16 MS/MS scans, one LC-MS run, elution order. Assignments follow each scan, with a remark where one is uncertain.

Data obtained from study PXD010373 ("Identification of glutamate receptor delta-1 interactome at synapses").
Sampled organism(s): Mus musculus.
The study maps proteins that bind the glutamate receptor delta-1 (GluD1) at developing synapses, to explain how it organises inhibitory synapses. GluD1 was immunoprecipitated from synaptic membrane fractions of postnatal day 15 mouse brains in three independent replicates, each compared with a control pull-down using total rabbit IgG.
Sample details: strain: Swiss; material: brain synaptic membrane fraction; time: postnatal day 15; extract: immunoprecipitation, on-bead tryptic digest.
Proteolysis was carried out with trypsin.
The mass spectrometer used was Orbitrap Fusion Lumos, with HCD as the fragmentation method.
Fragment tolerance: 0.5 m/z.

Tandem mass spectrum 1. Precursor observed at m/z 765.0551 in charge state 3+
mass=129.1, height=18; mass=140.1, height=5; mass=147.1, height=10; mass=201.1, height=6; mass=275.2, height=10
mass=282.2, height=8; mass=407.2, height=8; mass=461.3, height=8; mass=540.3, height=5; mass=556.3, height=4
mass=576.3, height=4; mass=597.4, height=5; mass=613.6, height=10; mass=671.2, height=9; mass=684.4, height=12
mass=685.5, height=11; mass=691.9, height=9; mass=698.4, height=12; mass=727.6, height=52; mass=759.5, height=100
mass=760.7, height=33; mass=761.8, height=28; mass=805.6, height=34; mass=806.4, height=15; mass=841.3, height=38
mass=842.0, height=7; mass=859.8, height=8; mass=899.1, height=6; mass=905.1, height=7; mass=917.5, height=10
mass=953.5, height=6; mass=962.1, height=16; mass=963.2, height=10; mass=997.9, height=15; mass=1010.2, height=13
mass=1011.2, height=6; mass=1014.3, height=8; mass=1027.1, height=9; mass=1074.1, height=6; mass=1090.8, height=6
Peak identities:
727.6,y21^3+
841.3,y16^2+
805.6,y15^2+
129.1,y1-18
962.1,y18^2+
997.9,y19^2+
1010.2,b20^2+
684.4,b7
698.4,y20^3+
275.2,y2
613.6,y11^2+
147.1,y1
461.3,y4
282.2,b3-18
859.8,b17^2+
905.1,y17^2+
1090.8,y21^2+
1074.1,b21^2+
201.1,b2
576.3,y5
Interpretation: LSVANKAPGTEGQQHQAN[Deamidated]GEKK (confidence 0.85); or LSVANKAPGTEGQQ[Deamidated]HQANGEKK (confidence 0.05); or LSVANKAPGTEGQ[Deamidated]QHQANGEKK (confidence 0.05)
The fragments leave the site open.
Organism: Mus musculus

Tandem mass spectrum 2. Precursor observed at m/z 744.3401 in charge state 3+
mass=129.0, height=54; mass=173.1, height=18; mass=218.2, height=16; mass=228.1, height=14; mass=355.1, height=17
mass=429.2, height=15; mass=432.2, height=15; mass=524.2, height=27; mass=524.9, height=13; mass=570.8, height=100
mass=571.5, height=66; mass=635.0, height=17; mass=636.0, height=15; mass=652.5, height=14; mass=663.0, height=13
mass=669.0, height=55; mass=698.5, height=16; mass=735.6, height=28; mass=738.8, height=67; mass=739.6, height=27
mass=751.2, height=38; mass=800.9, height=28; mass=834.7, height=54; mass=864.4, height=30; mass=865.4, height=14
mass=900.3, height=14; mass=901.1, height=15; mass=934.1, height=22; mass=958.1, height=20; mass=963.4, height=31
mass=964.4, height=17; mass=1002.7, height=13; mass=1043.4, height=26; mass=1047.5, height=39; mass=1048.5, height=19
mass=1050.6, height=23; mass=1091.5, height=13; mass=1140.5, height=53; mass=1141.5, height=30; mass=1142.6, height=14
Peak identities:
129.0,y1-18
834.7,b17^2+
1047.5,y11
735.6,b14^2+
524.2,y11^2+
1043.4,b21^2+
1050.6,y21^2+
934.1,b19-18^2+
958.1,y19^2+
1048.5,y11 M+1
218.2,y2
432.2,b4
900.3,y18^2+ or a9
652.5,y13^2+
Interpretation: MGQN[Deamidated]GQDPVKQPGMGAADTEAK (confidence 0.60); or MGQNGQDPVKQ[Deamidated]PGMGAADTEAK (confidence 0.10)
The fragments leave the site open.

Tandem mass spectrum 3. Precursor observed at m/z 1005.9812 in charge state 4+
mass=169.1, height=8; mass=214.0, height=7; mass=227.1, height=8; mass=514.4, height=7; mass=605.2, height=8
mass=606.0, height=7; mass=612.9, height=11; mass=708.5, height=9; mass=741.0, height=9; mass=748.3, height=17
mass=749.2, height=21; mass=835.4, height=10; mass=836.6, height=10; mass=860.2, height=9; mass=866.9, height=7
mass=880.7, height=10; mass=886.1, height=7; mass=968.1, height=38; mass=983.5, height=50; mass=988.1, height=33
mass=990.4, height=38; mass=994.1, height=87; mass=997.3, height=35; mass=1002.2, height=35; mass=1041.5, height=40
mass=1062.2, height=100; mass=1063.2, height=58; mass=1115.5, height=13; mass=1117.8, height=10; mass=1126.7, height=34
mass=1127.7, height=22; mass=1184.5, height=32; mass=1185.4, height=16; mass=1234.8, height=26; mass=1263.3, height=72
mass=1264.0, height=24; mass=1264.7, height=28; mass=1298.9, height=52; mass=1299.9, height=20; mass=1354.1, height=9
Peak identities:
1062.2,y19^2+
994.1,y28^3+
1263.3,y23^2+
1298.9,y24^2+
1041.5,b10
1126.7,y20^2+
1184.5,y21^2+
1234.8,y22^2+
748.3,b15^2+
1115.5,y9
1117.8,y20-18^2+
1354.1,y25-18^2+ or y25-17^2+
860.2,y24-18^3+
708.5,y19^3+
227.1,y2-17
605.2,b12^2+
514.4,b5
214.0,b2
Interpretation: VNTKAPETEAPASQAGTDEPEPEGTAVQVQENQDTRPK at M+1 (confidence 0.55); or VNTKAPETEAPASQAGTDEPEPEGTAVQ[Deamidated]VQENQDTRPK (confidence 0.10); or VNTKAPETEAPASQAGTDEPEPEGTAVQVQEN[Deamidated]QDTRPK (confidence 0.05)

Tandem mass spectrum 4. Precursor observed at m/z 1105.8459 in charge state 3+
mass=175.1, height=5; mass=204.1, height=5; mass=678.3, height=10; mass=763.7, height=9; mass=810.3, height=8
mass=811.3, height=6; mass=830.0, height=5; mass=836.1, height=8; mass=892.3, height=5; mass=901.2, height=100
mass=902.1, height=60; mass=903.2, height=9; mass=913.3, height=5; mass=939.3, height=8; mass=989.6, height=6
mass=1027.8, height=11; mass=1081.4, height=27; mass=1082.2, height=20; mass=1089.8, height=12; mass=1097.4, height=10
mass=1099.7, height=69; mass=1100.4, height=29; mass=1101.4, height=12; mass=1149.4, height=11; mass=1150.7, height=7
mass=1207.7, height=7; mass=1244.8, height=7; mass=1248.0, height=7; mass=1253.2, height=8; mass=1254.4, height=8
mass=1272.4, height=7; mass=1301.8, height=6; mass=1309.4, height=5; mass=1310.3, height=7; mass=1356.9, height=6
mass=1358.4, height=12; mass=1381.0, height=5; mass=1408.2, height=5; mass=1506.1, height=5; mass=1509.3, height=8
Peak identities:
1149.4,y19^2+
1027.8,y17^2+
678.3,y11^2+
763.7,y13^2+
175.1,y1
1506.1,b27^2+
Interpretation: APESDTGDEDQDQERDAVFLKDNHLAIER at M+2 (confidence 0.25); or APESDTGDEDQDQERDAVFLKDN[Deamidated]HLAIER at M+1 (confidence 0.15)
Deamidation and a 13C precursor both add about 1 Da.

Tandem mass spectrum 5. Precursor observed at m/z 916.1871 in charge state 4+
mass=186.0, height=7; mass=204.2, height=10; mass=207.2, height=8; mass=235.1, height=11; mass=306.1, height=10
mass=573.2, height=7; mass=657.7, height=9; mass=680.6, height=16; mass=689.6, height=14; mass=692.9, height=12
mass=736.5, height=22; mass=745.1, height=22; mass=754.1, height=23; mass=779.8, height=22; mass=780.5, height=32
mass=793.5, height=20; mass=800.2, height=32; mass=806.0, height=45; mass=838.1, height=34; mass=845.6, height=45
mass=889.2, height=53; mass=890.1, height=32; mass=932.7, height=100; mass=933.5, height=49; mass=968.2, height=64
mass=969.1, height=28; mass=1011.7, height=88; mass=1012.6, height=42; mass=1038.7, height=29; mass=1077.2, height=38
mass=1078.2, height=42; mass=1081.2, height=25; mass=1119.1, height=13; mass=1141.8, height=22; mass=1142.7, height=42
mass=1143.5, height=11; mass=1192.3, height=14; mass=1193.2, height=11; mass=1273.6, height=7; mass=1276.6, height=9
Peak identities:
932.7,y20^2+
1011.7,y22^2+
968.2,y21^2+
889.2,y19^2+
845.6,y18^2+
1077.2,y23^2+
1081.2,y33^3+
754.1,b14^2+
736.5,y16^2+
1141.8,y24^2+
779.8,y17^2+
793.5,y8-18
1192.3,y25^2+
689.6,b13^2+
692.9,y15^2+
235.1,b2
306.1,b3
657.7,y14^2+
1276.6,b12
207.2,a2
573.2,b11-18^2+
Interpretation: YAALQNGRDSSLTEMSASSMSSAGSTVASAGPSARPR at M+3 (confidence 0.85)
Organism: Mus musculus

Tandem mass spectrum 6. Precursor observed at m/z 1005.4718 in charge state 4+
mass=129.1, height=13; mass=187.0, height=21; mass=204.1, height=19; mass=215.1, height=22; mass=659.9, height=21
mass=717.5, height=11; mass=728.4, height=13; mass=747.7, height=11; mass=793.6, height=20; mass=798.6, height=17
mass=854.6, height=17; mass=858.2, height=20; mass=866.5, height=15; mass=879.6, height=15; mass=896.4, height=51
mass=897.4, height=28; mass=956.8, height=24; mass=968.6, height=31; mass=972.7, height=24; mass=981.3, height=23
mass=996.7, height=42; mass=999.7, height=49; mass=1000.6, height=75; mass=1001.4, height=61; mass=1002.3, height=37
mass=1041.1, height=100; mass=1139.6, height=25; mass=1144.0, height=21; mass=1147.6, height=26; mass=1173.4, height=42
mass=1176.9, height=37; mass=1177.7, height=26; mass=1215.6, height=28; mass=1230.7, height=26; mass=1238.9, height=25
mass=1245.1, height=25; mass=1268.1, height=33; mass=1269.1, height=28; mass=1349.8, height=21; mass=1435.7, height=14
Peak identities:
1041.1,b29^3+
1000.6,parent-18^4+
896.4,y9
1176.9,b22^2+
1268.1,y36^3+
1215.6,y34^3+
897.4,y9 M+1
1147.6,y11
215.1,b2
659.9,y19^3+ or y13^2+
1349.8,b25^2+
187.0,a2 or y2-17
793.6,y23^3+
204.1,y2
879.6,y9-17
129.1,y1-18
717.5,y14^2+
747.7,b21^3+
Interpretation: DVASTDSDSVLNYRDGSTRLSLDDDGNHNPPSNPVTGK at M+3 (confidence 0.90)
Organism: Mus musculus

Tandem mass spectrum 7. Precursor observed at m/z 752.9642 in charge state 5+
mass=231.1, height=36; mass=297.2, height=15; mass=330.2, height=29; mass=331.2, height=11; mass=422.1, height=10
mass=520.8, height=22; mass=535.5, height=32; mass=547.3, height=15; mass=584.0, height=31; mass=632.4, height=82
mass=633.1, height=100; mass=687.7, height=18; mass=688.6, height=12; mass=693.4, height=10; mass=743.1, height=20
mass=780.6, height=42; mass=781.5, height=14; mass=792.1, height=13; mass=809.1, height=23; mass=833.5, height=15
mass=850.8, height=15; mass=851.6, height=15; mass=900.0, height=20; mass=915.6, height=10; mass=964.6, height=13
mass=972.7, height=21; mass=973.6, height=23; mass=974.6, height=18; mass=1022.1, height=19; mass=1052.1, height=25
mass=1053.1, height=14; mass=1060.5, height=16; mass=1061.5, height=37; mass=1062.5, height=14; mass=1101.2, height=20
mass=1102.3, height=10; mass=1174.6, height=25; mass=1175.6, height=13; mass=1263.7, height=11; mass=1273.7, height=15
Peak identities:
780.6,b14^2+
535.5,b9^2+
1174.6,y23^2+
973.6,y29^3+
972.7,y19^2+
1101.2,y22^2+
687.7,b20^3+
297.2,b3-17
915.6,y17^2+
693.4,y13^2+
422.1,b7^2+
Interpretation: QQGDHYILNGSKAFISGGGESDIYVVMC[Carbamidomethyl]RTGGSGAK at M+1 (confidence 0.85)
Organism: Mus musculus

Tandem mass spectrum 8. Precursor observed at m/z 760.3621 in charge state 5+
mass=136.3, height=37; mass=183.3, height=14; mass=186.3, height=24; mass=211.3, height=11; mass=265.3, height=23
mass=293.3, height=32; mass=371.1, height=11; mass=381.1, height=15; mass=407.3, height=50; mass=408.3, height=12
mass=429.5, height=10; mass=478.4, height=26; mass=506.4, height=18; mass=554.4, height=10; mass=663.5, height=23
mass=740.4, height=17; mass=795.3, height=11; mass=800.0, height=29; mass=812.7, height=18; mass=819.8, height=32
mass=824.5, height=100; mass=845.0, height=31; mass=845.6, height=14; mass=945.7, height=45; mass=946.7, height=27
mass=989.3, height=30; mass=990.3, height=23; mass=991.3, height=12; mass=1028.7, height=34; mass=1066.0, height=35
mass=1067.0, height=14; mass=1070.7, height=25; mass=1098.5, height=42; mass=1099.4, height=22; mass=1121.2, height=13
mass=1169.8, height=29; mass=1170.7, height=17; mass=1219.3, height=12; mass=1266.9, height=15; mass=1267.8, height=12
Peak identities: none
Interpretation: not identified

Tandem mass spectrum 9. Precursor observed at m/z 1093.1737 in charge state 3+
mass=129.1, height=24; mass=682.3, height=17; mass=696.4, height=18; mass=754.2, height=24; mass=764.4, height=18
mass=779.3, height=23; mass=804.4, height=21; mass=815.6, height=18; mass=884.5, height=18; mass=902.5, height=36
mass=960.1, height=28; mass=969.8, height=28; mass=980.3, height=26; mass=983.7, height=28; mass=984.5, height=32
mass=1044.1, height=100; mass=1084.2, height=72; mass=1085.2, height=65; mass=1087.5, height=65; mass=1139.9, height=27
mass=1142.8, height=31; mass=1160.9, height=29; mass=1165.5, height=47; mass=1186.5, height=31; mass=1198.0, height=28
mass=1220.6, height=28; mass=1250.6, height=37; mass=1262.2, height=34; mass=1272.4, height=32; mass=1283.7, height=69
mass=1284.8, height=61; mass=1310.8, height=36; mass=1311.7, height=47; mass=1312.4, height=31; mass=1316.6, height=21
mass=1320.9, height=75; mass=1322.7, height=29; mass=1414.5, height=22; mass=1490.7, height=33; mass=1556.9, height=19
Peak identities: none
Interpretation: none found

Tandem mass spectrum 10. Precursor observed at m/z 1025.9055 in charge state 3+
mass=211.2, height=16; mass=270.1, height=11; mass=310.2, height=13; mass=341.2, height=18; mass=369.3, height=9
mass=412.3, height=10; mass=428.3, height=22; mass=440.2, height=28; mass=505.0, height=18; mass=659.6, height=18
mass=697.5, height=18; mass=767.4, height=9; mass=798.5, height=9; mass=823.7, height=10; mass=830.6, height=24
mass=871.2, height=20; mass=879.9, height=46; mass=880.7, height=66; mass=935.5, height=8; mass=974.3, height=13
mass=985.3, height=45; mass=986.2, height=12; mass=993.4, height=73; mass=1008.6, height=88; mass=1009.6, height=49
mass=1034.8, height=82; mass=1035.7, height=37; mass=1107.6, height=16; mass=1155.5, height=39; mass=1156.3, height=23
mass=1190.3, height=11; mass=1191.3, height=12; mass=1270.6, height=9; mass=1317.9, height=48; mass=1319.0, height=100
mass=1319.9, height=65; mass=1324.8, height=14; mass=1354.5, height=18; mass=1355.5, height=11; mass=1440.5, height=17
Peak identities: none
Interpretation: no peptide assigned

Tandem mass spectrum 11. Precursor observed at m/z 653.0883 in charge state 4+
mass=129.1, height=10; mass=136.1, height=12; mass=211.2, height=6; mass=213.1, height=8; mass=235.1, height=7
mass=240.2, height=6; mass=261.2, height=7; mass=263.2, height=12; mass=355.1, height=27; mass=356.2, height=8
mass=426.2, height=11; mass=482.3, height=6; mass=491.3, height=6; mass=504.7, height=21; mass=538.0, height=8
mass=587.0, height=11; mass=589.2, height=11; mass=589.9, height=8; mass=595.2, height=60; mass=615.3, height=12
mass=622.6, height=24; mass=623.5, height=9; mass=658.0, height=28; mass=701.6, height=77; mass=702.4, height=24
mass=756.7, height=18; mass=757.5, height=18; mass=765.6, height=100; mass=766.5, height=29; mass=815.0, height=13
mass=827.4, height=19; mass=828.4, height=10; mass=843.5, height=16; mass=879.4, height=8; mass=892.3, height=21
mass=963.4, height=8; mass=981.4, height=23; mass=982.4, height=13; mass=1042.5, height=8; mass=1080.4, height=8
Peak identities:
765.6,y14^2+
701.6,y13^2+
595.2,y17^3+
658.0,y12^2+
622.6,y11^2+
981.4,b9
892.3,y17^2+
827.4,b7
843.5,y16^2+ or y7-17
982.4,b9 M+1
815.0,y15^2+
615.3,b5
587.0,y10^2+
828.4,b7 M+1
1080.4,b10
963.4,b9-18
240.2,b2-18
491.3,b9^2+
482.3,b4-18
Interpretation: EKLEDPDPGVQSAAVNVICELARR (confidence 0.90)
Organism: Mus musculus

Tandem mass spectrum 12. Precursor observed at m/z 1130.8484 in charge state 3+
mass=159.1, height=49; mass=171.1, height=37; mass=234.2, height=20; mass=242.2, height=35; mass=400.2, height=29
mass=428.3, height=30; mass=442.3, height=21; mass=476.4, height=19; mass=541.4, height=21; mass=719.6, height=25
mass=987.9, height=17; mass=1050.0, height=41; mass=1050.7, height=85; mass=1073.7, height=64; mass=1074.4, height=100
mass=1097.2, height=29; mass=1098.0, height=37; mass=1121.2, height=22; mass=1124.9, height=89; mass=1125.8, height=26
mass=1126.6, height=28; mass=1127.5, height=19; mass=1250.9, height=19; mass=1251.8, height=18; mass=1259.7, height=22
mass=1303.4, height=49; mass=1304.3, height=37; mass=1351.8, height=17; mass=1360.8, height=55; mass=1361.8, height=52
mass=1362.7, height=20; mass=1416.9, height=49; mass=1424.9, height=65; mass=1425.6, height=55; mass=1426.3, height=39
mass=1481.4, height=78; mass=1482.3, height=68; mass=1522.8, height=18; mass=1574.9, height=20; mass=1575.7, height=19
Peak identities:
1074.4,y28^3+
1124.9,parent-18^3+
1050.7,y27^3+
1425.6,y25^2+
159.1,imm(W)
1098.0,y29^3+
171.1,b2
242.2,b3
428.3,b4
400.2,a4
541.4,b5
234.2,y2
476.4,y4
1522.8,b27^2+
Interpretation: VAAWLQDSEEMDRCAEDLAHCQSNLVELSK (confidence 0.90)
Organism: Mus musculus

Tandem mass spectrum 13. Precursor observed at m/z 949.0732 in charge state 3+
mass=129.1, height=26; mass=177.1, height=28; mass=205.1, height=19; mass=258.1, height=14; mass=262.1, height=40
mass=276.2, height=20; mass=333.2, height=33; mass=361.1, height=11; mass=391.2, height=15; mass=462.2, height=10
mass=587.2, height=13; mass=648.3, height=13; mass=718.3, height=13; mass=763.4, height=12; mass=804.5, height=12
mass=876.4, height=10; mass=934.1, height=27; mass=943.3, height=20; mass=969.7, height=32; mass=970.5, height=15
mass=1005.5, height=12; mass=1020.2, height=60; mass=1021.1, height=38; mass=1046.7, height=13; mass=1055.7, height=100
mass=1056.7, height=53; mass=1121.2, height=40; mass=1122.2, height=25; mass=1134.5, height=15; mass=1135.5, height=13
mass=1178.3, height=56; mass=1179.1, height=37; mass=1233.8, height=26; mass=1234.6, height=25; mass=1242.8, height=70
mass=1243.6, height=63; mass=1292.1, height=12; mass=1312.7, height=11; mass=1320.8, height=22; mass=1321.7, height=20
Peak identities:
1055.7,y18^2+
1242.8,y21^2+
1020.2,y17^2+
1178.3,y20^2+
1121.2,y19^2+
262.1,b3
333.2,a4
969.7,y16^2+
177.1,a2
934.1,y15^2+
1233.8,y21-18^2+
129.1,y1-18
1320.8,y23^2+
276.2,y2
205.1,b2
391.2,y3
1134.5,y9
258.1,y2-18
1135.5,y9 M+1
1046.7,y18-18^2+
648.3,y5
587.2,b6-17
718.3,b7-17
1292.1,y22^2+
763.4,y6
1005.5,y8
361.1,b4
876.4,y7
462.2,a5
Interpretation: GFGVENMATAMDEDLEEELDEKDEK at M+1 (confidence 0.80); or GFGVEN[Deamidated]MATAMDEDLEEELDEKDEK (confidence 0.05)
Deamidation and a 13C precursor both add about 1 Da.
Organism: Mus musculus

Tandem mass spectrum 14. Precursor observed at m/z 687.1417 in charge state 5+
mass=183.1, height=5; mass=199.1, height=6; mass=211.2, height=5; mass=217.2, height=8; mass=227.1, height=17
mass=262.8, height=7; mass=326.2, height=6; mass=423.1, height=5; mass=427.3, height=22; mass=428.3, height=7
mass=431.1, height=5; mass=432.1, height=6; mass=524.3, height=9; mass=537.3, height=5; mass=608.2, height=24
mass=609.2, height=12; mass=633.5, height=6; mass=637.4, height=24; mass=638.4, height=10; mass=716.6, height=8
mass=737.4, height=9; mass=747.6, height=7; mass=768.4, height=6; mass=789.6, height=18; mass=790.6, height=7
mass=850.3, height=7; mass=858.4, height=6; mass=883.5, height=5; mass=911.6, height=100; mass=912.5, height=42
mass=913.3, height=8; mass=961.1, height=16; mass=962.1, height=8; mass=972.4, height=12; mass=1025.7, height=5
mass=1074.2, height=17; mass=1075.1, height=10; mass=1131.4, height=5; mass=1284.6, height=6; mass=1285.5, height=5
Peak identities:
911.6,y15^2+
637.4,b6
608.2,y5
427.3,b4
789.6,y13^2+
1074.2,y18^2+
961.1,y16^2+
609.2,y5 M+1
638.4,b6 M+1
524.3,b5
737.4,y6
716.6,y18^3+
850.3,y7
262.8,b5^2+
428.3,b4 M+1
768.4,b7
1284.6,b12
537.3,y4
423.1,y3
1285.5,b12 M+1
883.5,b8
1131.4,y19^2+
183.1,b2-17
1025.7,y17^2+
Interpretation: KANIPIMDTGENPEVPFPRDMIDLEANFEK at M+1 (confidence 0.98)
Organism: Mus musculus

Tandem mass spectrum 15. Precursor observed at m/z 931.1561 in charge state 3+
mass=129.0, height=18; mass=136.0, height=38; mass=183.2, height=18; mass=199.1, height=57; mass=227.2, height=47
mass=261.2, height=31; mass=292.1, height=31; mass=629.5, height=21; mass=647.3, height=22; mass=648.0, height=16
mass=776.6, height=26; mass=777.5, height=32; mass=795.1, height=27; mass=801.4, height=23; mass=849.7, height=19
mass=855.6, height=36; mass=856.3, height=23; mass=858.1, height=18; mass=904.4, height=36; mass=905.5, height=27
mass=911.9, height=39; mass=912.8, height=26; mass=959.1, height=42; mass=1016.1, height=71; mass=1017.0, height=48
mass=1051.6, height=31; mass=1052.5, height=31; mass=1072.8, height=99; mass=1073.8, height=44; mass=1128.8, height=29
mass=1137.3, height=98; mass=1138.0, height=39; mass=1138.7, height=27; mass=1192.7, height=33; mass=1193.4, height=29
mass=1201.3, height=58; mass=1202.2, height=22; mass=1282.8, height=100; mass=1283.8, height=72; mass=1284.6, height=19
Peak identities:
1282.8,y22^2+
1072.8,y19^2+
1137.3,y20^2+
1016.1,y18^2+
1201.3,y21^2+
199.1,a2
227.2,b2
959.1,y17^2+
136.0,imm(Y)
855.6,y22^3+
801.4,y14^2+ or y21^3+
856.3,b7-18
647.3,b5
629.5,b5-18
858.1,y15^2+
129.0,y1-18
Interpretation: IIYQELNSDIIDILRTPENTSQSK at M+1 (confidence 0.90)
Organism: Mus musculus

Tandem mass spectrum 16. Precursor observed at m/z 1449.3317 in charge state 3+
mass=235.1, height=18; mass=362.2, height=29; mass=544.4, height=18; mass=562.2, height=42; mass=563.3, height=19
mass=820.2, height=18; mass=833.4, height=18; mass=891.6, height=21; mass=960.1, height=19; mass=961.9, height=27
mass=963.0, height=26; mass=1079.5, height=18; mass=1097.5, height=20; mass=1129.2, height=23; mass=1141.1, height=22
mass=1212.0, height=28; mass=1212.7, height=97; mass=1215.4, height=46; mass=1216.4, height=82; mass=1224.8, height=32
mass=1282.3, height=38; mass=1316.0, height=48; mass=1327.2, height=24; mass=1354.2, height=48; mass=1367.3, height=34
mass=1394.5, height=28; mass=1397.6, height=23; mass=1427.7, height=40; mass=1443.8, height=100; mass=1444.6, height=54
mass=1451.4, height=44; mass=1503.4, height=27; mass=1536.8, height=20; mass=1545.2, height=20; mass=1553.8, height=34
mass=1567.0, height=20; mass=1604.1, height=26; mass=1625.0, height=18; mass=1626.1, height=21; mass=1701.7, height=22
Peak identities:
1443.8,parent-18^3+
1212.7,y11
1216.4,b21-18^2+
562.2,y5
362.2,y3
1212.0,y21^2+
1097.5,y10
563.3,y5 M+1
1079.5,b19^2+ or y10-18
544.4,y5-18
Interpretation: ASEDWWEGRHN[Deamidated]GVDGLIPHQYIVVQDMDDAFSDSLSQK (confidence 0.30); or ASEDWWEGRHNGVDGLIPHQYIVVQ[Deamidated]DMDDAFSDSLSQK (confidence 0.05); or ASEDWWEGRHNGVDGLIPHQYIVVQDMDDAFSDSLSQK at M+1 (confidence 0.05); or ASEDWWEGRHNGVDGLIPHQ[Deamidated]YIVVQDMDDAFSDSLSQK (confidence 0.05)